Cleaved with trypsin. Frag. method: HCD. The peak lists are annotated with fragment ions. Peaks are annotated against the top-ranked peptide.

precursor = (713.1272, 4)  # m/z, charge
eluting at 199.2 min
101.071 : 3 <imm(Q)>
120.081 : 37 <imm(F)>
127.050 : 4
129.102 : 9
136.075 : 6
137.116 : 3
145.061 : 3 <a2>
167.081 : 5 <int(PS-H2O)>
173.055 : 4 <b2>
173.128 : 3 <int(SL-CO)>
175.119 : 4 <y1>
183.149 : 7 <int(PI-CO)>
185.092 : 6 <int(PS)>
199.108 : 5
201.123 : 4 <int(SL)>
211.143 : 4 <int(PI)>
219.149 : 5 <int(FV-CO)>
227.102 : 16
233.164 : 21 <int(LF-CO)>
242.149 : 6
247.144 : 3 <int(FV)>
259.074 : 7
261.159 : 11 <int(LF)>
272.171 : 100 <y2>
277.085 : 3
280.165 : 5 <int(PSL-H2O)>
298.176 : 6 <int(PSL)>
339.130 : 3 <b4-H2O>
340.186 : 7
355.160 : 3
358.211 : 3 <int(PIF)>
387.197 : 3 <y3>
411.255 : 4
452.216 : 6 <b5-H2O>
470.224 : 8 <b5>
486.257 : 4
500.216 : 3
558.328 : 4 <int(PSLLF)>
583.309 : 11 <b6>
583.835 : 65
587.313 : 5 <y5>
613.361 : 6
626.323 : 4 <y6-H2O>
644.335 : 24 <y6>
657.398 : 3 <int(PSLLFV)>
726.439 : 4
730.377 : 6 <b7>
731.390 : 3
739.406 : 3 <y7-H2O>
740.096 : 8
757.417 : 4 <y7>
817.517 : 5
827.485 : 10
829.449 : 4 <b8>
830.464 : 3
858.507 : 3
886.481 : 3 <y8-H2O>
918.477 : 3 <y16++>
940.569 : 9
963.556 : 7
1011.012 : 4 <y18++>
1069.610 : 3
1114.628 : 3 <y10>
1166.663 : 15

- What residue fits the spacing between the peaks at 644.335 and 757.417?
  The gap comes to 113.082. The residue that fits is leucine or isoleucine (L/I), residue mass 113.084.

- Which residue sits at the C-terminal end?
  The residue is arginine (R).

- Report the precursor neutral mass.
  2848.480 Da, calculated as (m/z − 1.00728) × 4.

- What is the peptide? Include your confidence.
  #1 GDPSLLFVNAGM(ox)NQFKPIFLGTVDPR [confident]

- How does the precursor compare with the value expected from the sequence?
  Computed m/z 713.1218, giving +7.5 ppm error.

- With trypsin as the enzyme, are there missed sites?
  Missed cleavages: none.